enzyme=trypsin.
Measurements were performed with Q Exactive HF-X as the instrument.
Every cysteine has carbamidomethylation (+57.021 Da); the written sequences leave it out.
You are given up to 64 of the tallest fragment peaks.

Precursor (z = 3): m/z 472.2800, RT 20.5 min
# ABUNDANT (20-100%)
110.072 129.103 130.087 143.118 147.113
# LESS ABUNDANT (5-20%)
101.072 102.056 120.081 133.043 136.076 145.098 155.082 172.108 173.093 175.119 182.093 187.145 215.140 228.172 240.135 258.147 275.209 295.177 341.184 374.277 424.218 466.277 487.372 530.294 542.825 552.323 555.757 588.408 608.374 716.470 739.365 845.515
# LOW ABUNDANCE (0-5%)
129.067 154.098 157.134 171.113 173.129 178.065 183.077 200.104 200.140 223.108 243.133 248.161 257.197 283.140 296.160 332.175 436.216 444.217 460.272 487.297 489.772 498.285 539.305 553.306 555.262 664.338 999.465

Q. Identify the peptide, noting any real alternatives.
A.
* QALEKEGATIVKK (prob. 99%)

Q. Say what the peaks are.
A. 101.07 a1 | 102.06 imm. E | 129.10 y1-H2O | 130.09 y1-NH3 | 147.11 y1 | 172.11 a2 | 182.09 b2-H2O | 183.08 b2-NH3 | 200.10 b2 | 257.20 y2-H2O | 275.21 y2 | 295.18 b3-H2O | 296.16 b3-NH3 | 341.18 b6-H2O^2 | 374.28 y3 | 424.22 b4-H2O | 466.28 p-H2O^3 | 487.30 y9^2 | 542.83 y10-H2O^2 | 552.32 b5-H2O | 553.31 b5-NH3 | 588.41 y5 | 608.37 y11^2 | 716.47 y7 | 739.37 b7-NH3 | 845.52 y8

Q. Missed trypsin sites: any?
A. The count is 2, after K5 and K12.

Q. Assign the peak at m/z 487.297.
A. The identity of the m/z 487.297 peak is y9^2: the last 9 residues (KEGATIVKK), charge 2+.

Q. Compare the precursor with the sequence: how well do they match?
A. The calculated m/z is 472.2803, so the error is -0.7 ppm.

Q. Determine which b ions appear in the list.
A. b2.